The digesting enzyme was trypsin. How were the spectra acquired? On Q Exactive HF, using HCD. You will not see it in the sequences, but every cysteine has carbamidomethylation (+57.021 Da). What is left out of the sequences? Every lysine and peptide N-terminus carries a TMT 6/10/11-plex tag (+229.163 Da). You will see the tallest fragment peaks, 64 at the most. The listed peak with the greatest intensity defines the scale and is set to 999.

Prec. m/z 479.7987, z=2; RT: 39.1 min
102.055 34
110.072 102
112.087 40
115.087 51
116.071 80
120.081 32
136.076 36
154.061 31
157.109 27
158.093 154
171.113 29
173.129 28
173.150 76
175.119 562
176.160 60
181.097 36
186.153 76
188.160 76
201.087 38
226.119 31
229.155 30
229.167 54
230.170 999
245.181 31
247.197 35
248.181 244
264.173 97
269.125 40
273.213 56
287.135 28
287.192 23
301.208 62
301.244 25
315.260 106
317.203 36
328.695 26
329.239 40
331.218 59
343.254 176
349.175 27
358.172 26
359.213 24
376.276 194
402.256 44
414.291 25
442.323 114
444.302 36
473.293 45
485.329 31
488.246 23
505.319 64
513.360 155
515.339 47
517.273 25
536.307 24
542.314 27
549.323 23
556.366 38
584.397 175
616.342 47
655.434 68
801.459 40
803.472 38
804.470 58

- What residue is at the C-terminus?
  Arginine, symbol R.

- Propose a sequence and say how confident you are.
  LVAAAER, 99%

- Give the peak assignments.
  102.055: E immonium, 112.087: R-NH3 immonium, 157.109: y1-H2O, 158.093: y1-NH3, 175.119: y1, 230.170: cleaved tag, 287.135: y2-NH3, 315.260: a1, 343.254: b1, 358.172: y3-NH3, 442.323: b2, 513.360: b3, 517.273: y5, 584.397: b4, 616.342: y6, 655.434: b5

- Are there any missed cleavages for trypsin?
  Count: 0.

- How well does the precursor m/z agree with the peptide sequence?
  Calculated m/z 479.7978 implies an error of +1.9 ppm.

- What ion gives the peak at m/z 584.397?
  You are looking at b4 at m/z 584.397, which corresponds to the first 4 residues (LVAA), charge 1+.